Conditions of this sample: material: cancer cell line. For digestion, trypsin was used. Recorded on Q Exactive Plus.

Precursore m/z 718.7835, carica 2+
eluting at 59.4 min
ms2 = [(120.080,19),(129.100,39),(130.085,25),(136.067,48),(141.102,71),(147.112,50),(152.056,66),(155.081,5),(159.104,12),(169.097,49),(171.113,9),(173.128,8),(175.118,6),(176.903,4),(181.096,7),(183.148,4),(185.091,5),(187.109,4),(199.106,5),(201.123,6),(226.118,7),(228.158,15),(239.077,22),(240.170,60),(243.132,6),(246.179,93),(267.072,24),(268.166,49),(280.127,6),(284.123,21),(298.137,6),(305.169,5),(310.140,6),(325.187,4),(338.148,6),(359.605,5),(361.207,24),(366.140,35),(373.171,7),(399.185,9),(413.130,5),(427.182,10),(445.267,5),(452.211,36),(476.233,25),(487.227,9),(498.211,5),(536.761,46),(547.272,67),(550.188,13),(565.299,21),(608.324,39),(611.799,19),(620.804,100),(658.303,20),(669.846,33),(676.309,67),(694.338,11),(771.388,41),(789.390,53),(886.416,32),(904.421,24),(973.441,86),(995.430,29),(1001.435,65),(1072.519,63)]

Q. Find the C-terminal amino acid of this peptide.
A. Lysine, written K.

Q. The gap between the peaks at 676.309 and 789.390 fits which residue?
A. The match is leucine or isoleucine (L/I): gap 113.081, residue mass 113.084.

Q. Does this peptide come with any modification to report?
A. Yes. To be listed: phosphorylation on S1 and phosphorylation on S4.

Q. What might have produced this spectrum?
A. S[+79.9663]VVS[+79.9663]DLEADDVK
P(correct): 99%
Other contenders: none close

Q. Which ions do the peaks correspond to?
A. 129.100 is y1-18, 130.085 is y1-17, 147.112 is y1, 169.097 is b2-98, 239.077 is a2, 243.132 is internal LE, 246.179 is y2, 267.072 is b2, 268.166 is b3-98, 338.148 is a3, 361.207 is y3, 366.140 is b3, 476.233 is y4, 487.227 is y9-98^2, 536.761 is y10-98^2, 547.272 is y5, 550.188 is b5-98, 658.303 is y6-18, 676.309 is y6, 771.388 is y7-18, 789.390 is y7, 886.416 is y8-18, 904.421 is y8, 973.441 is y9-98, 1072.519 is y10-98

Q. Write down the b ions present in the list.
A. b2 and b3.